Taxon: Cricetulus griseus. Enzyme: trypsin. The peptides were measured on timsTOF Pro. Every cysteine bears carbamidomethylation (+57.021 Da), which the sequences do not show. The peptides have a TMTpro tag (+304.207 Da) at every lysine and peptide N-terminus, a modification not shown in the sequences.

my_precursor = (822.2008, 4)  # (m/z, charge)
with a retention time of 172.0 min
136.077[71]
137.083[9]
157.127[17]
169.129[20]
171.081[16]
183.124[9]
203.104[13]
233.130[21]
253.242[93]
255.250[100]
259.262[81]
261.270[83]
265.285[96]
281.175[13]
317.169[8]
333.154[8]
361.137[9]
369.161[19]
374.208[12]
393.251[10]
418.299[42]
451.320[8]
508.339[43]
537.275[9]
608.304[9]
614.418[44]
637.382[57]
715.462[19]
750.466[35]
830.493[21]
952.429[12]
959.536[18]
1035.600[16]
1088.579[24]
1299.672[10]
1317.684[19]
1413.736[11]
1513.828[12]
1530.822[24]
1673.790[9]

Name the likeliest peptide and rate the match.
IPVTDEEQTNVPYIYAIGDILEGK (confident)

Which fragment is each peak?
136.077  Imm-Y
374.208  int. PYI
418.299  b1
451.320  y1
508.339  y2
608.304  int. PYIYA
614.418  b3
637.382  y3
715.462  b4
750.466  y4
830.493  b5
959.536  b6
1035.600  y7
1088.579  b7
1299.672  b9-H2O
1317.684  b9

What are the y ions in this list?
y1, y2, y3, y4 and y7.

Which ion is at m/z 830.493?
The ion b5 accounts for m/z 830.493: the first 5 residues (IPVTD), charge 1+.

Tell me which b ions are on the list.
b1, b3, b4, b5, b6, b7 and b9.